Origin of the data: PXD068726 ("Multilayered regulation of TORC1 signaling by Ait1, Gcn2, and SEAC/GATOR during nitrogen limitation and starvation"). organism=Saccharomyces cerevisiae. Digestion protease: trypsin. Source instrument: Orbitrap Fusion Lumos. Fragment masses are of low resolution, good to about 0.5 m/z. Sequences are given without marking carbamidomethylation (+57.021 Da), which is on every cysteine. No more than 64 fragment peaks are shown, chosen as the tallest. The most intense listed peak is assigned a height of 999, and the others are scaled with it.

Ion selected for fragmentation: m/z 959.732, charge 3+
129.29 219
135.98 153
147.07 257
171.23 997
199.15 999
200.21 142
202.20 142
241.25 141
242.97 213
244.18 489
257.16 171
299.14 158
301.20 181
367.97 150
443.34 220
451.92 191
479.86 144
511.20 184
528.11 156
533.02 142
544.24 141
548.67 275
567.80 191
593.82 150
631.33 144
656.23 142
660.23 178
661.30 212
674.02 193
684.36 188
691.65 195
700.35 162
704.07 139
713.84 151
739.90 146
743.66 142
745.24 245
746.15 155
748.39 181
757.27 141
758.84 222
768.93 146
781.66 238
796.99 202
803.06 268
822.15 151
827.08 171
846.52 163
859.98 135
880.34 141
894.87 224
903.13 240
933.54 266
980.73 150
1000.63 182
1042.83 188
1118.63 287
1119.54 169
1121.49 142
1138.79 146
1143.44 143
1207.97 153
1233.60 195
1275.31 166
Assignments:
147.07 → y1
244.18 → y2
544.24 → y4
745.24 → y6
846.52 → y7
1233.60 → y11
903.13 → y15++
199.15 → b2
758.84 → b13++
880.34 → b15++
171.23 → a2
135.98 → imm(Y)
746.15 → y6 iso1
Plausible peptides:
- VVIESNNSDDES(+79.97)M(+15.99)QDTNGTSNHYPK [very weak, 35%]
- VVIES(+79.97)NNSDDESM(+15.99)QDTNGTSNHYPK [very weak, 30%]
- VVIESNNS(+79.97)DDESM(+15.99)QDTNGTSNHYPK [very weak, 20%]
The doubt is over which residue is modified.
Source protein: Tyrosine-protein phosphatase CDC14 (CDC14, Q00684) | Species: Saccharomyces cerevisiae | Precursor neutral mass: 2876.174 Da